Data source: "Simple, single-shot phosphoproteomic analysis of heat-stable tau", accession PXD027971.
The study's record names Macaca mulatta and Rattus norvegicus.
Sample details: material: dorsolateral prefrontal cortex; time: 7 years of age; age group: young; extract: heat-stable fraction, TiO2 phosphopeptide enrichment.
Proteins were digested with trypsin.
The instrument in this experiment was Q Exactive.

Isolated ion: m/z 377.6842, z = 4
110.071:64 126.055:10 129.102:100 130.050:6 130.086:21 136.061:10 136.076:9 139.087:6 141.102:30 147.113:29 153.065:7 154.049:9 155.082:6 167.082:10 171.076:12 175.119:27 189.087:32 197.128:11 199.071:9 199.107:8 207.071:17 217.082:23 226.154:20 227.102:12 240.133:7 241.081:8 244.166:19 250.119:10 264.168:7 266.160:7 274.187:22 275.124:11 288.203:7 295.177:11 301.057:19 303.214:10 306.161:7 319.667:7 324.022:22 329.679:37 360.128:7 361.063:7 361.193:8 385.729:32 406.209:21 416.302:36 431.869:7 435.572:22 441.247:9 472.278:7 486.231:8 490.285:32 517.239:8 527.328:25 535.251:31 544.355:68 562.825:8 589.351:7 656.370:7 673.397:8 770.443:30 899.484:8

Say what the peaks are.
y(1)-18 = 129.102, y(4) = 544.355, y(3) = 416.302, a(2) = 189.087, y(6)^2 = 385.729, y(6) = 770.443, y(1) = 147.113, y(4)-17 = 527.328, b(2) = 217.082, y(1)-17 = 130.086, y(2) = 303.214, b(2)-18 = 199.071, y(7)-18^2 = 441.247, y(7) = 899.484, y(9)^2 = 562.825, y(5) = 673.397, y(5)-17 = 656.370, y(4)-17^2 = 264.168

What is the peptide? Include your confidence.
  SES[Phospho]PKEPEQLRK - 0.95

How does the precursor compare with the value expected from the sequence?
The expected m/z is 377.6843, making the error -0.2 ppm.